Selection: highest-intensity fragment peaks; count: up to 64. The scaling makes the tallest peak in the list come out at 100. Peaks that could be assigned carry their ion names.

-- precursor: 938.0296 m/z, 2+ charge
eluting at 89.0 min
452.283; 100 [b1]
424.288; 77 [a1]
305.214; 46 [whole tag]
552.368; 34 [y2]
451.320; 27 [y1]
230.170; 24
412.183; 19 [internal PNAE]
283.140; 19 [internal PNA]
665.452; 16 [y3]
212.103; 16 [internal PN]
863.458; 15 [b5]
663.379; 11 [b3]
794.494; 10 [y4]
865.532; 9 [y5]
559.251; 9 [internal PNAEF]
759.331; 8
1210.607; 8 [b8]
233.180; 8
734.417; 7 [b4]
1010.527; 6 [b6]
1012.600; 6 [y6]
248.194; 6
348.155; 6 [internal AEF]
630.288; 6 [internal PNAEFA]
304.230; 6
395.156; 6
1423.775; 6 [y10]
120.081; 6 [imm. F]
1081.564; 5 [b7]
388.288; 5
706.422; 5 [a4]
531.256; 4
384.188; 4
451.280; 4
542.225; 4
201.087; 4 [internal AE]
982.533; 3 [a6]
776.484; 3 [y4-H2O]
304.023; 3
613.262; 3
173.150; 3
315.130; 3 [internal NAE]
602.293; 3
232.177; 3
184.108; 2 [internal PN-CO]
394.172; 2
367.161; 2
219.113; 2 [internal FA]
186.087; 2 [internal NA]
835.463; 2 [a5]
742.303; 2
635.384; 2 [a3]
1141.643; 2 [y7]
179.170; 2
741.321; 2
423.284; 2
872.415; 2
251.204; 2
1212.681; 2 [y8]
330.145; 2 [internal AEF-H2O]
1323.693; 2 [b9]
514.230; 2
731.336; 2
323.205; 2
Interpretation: (tmtpro)-FPNAEFAEITK(tmtpro) - very high, 99%
Chemical formula: C75[13C]14H137N15[15N]4O24; Intensity explained: 81%; Backbone bonds with an ion: 9 of 10; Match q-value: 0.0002; Protein match: Albumin (Alb, P02770); Position in protein: 247-257; Species: Rattus norvegicus

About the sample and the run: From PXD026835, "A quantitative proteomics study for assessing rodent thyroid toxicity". Biological source: Rattus norvegicus. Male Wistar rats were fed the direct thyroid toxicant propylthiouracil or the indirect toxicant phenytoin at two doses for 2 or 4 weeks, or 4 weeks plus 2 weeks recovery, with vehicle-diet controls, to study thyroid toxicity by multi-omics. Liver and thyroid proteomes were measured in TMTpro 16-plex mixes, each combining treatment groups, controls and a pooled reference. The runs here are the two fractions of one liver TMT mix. The sample: strain: Wistar (RjHan:WI), male; material: liver; fraction: 1. The protease used was trypsin. Precursors were fragmented using HCD; instrument: Q Exactive HF.